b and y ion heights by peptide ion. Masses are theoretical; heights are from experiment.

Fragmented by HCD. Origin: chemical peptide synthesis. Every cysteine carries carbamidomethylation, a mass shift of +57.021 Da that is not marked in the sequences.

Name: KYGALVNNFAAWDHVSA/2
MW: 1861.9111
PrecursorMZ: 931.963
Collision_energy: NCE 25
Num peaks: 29
292.17 50 b2
349.19 10 b3
413.21 140 y4
420.22 40 b4
504.27 20 b9++
528.24 90 y5
533.31 80 b5
632.38 140 b6
714.32 90 y6
725.86 30 b13++
746.42 40 b7
785.36 90 y7
786.38 50 y15++
794.39 839 b14++
843.92 999 b15++
856.39 70 y8
860.46 30 b8
867.92 60 y16++
887.44 340 b16++
1003.46 30 y9
1007.53 50 b9
1078.57 60 b10
1117.51 30 y10
1149.61 60 b11
1231.55 90 y11
1330.62 50 y12
1335.68 50 b12
1443.70 20 y13
1450.71 60 b13

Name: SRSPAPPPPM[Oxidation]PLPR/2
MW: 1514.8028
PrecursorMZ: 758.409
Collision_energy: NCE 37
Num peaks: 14
175.12 20 y1
244.14 50 b2
272.17 20 y2
331.17 50 b3
347.19 20 b7++
395.71 20 b8++
482.31 20 y4
499.26 50 b5
509.28 20 y9++
596.32 10 b6
726.40 999 y6
823.45 10 y7
920.50 10 y8
1017.55 10 y9

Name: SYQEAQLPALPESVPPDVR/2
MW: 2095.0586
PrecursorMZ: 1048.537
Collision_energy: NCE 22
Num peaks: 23
175.12 20 y1
274.19 100 y2
379.16 30 b3
486.27 20 y4
508.20 50 b4
579.24 80 b5
583.32 739 y5
682.39 20 y6
707.30 160 b6
769.42 20 y7
820.38 599 b7
917.44 20 b8
923.49 30 y17++
988.47 60 b9
995.52 470 y9
1101.56 310 b10
1108.60 50 y10
1179.64 20 y11
1276.69 999 y12
1389.77 140 y13
1513.75 180 b14
1517.83 60 y14
1588.87 30 y15

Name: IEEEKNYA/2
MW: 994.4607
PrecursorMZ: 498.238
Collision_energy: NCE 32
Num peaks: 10
243.13 999 b2
253.12 120 y2
367.16 90 y3
372.18 150 b3
495.26 450 y4
501.22 340 b4
624.30 200 y5
743.36 180 b6
753.34 559 y6
882.38 569 y7

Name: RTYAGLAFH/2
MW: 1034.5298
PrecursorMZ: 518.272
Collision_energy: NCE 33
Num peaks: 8
156.08 999 y1
303.15 170 y2
374.18 40 y3
487.27 10 y4
549.28 80 b5
662.36 140 b6
733.40 360 b7
880.47 350 b8

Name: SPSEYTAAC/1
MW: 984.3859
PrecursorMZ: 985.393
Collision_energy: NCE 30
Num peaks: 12
179.05 410 y1
185.09 480 b2
250.09 490 y2
272.12 260 b3
321.12 120 y3
401.17 999 b4
422.17 160 y4
564.23 629 b5
585.23 100 y5
665.28 380 b6
736.31 360 b7
807.35 180 b8

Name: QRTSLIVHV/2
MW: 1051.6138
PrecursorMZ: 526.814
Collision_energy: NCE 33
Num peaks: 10
255.15 649 y2
285.17 20 b2
350.21 20 b6++
354.21 70 y3
467.30 10 y4
468.27 140 b8++
473.25 20 b4
586.33 180 b5
699.41 519 b6
798.48 999 b7